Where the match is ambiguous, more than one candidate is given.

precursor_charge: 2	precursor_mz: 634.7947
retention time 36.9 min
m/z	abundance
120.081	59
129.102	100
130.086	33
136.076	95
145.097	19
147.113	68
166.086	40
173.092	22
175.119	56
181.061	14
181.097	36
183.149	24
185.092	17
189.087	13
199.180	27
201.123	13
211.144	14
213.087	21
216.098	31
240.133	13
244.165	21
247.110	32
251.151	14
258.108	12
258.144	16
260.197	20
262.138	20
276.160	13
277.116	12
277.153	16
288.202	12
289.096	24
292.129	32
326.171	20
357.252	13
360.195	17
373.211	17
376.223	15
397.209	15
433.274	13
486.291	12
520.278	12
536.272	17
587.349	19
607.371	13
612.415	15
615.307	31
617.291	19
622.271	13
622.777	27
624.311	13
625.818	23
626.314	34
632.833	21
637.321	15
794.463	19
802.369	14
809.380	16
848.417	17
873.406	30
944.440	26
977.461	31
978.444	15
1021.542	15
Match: YQEAQEEIMK - 90%
Chemical formula: C54H85N13O20S; Precursor mass error: -0.5 ppm; Backbone bonds with an ion: 4 of 9; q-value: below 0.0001; Source protein: Ankycorbin (RAI14, Q9P0K7); Residues the ladder does not order: Y1-Q2, A4-E6, E7-M9
Annotation: 129.102 -> y1-H2O | 136.076 -> Y immonium | 147.113 -> y1 | 130.086 -> y1-NH3 | 292.129 -> b2 | 977.461 -> y8 | 848.417 -> y7 | 520.278 -> y4

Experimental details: organism=Homo sapiens. Sample conditions: strain: SUM159; material: cancer cells; resistance: MZ1-resistant; extract: total proteome. The peptides result from digestion with trypsin. Fragmentation: HCD.